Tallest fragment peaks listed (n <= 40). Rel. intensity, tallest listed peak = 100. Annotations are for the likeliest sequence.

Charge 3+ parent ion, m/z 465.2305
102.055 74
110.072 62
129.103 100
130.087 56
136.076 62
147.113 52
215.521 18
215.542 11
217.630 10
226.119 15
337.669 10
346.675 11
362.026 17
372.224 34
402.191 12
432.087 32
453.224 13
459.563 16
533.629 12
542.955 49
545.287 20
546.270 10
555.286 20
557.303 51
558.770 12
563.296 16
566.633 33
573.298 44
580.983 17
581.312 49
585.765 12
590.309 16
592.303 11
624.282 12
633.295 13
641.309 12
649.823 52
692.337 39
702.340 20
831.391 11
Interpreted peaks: 147.113 is y1, 217.630 is y3(2+), 563.296 is y4, 692.337 is y5, 346.675 is y5(2+), 573.298 is b5, 702.340 is b6, 831.391 is b7, 558.770 is b9(2+), 624.282 is b10(2+), 129.103 is y1-H2O, 130.087 is y1-NH3, 545.287 is y4-H2O, 546.270 is y4-NH3, 337.669 is y5-H2O(2+), 402.191 is y6-H2O(2+), 555.286 is b5-H2O, 102.055 is a1, 459.563 is precursor-NH3(3+)
Candidate peptides:
#1 ERISSEEERMK [very strong, 99%]
PTMs: none; Formula: C55H96N18O22S; Calculated mass: 1392.6667 Da; Precursor mass error: +2.1 ppm; Backbone bonds with an ion: 6 of 10; Protein: MICOS complex subunit Mic19 (Chchd3, Q9CRB9); Residues: 109-119; Species: Mus musculus; Measured neutral mass: 1392.670 Da; Order taken from the database: E1-S5

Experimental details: The biological material was derived from Mus musculus. Label-free total protein approach proteomics comparing young (1 month) and aged (22 month) mouse brains. Hippocampus, frontal cortex and cerebellum from five animals per age group were analysed to assess age-related changes in energy metabolism and neurotransmission proteins. Conditions of this sample: strain: C57BL/10J; extract: SDS lysate, MED FASP LysC and trypsin digest. Proteins were subjected to digestion with trypsin. Recorded with HCD fragmentation (instrument: Q Exactive HF).